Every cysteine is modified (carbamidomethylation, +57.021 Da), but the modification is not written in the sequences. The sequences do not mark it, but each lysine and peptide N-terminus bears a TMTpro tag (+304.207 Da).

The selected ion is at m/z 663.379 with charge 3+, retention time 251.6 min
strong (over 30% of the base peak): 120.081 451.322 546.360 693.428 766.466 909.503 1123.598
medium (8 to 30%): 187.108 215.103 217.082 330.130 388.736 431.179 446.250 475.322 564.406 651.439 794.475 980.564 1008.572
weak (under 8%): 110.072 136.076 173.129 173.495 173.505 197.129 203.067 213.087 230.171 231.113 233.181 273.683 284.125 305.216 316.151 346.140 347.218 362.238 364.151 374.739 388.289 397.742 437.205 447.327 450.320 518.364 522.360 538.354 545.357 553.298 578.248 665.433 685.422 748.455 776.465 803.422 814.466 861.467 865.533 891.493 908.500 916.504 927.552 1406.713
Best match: GLAFTDVDVDSIK
ID confidence: 99%
Mods: only the fixed ones | Molecular formula: C77[13C]14H148N16[15N]4O28 | Matched intensity: 82% | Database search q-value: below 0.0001 | Observed mass: 1987.115 Da | Residues whose order the peaks leave open: none
Marked peaks:
120.081	immonium F
187.108	internal DV-CO
203.067	internal DS
215.103	internal DV
217.082	internal TD
305.216	intact tag
316.151	internal TDV
330.130	internal DVD
346.140	internal FTD-H2O
362.238	b1
364.151	internal FTD
431.179	internal TDVD
447.327	a2
451.322	y1
475.322	b2
518.364	a3
546.360	b3
564.406	y2
651.439	y3
665.433	a4
693.428	b4
748.455	y4-H2O
766.466	y4
776.465	b5-H2O
794.475	b5
865.533	y5
891.493	b6-H2O
909.503	b6
980.564	y6
1008.572	b7
1123.598	b8
1406.713	b11-H2O

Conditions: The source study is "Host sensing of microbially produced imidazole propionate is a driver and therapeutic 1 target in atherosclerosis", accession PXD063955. Sample: Mus musculus. The proteins had been digested by trypsin. Instrument: Orbitrap Fusion; fragmentation: HCD.